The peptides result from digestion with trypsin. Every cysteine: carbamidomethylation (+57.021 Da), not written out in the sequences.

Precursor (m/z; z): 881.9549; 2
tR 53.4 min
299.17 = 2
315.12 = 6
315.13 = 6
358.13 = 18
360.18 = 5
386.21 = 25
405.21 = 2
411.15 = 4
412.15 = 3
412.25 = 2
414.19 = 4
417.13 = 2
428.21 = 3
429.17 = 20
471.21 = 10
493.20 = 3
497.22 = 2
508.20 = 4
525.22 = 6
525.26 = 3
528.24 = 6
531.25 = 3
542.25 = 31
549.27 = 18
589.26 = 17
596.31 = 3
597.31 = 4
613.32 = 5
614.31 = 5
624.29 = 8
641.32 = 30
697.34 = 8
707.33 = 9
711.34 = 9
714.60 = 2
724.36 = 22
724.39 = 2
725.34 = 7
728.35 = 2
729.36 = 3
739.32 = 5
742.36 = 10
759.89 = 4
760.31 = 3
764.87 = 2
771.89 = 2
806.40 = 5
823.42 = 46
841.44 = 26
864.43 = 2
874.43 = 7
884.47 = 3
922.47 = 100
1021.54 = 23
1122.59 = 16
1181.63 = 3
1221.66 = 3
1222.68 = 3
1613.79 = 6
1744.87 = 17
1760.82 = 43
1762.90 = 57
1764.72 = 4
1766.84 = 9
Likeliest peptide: INDQAVTVPLYYPNR
Estimated confidence: confident, 99%
Runners-up: none
PTMs: none; Calculated monoisotopic mass: 1761.9050 Da; Bonds covered: 7 of 14; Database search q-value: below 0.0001
Annotated peaks:
299.17 = 2 "internal-QAV"
315.12 = 6 "n/a"
315.13 = 6 "internal-DQA"
358.13 = 18 "internal-NDQ"
360.18 = 5 "n/a"
386.21 = 25 "y3+"
405.21 = 2 "n/a"
411.15 = 4 "n/a"
412.15 = 3 "n/a"
412.25 = 2 "n/a"
414.19 = 4 "internal-DQAV"
417.13 = 2 "n/a"
428.21 = 3 "n/a"
429.17 = 20 "internal-NDQA"
471.21 = 10 "b4+"
493.20 = 3 "n/a"
497.22 = 2 "n/a"
508.20 = 4 "n/a"
525.22 = 6 "b5-NH3+"
525.26 = 3 "n/a"
528.24 = 6 "n/a"
531.25 = 3 "n/a"
542.25 = 31 "b5+"
549.27 = 18 "y4+"
589.26 = 17 "n/a"
596.31 = 3 "n/a"
597.31 = 4 "n/a"
613.32 = 5 "n/a"
614.31 = 5 "n/a"
624.29 = 8 "b6-NH3+"
641.32 = 30 "b6+"
697.34 = 8 "n/a"
707.33 = 9 "n/a"
711.34 = 9 "n/a"
714.60 = 2 "n/a"
724.36 = 22 "b7-H2O+"
724.39 = 2 "n/a"
725.34 = 7 "b7-NH3+"
728.35 = 2 "n/a"
729.36 = 3 "n/a"
739.32 = 5 "n/a"
742.36 = 10 "b7+"
759.89 = 4 "y13-NH3++"
760.31 = 3 "n/a"
764.87 = 2 "n/a"
771.89 = 2 "n/a"
806.40 = 5 "n/a"
823.42 = 46 "b8-H2O+"
841.44 = 26 "b8+"
864.43 = 2 "n/a"
874.43 = 7 "n/a"
884.47 = 3 "n/a"
922.47 = 100 "y7+"
1021.54 = 23 "y8+"
1122.59 = 16 "y9+"
1181.63 = 3 "n/a"
1221.66 = 3 "y10+"
1222.68 = 3 "n/a"
1613.79 = 6 "n/a"
1744.87 = 17 "n/a"
1760.82 = 43 "n/a"
1762.90 = 57 "p+"
1764.72 = 4 "n/a"
1766.84 = 9 "n/a"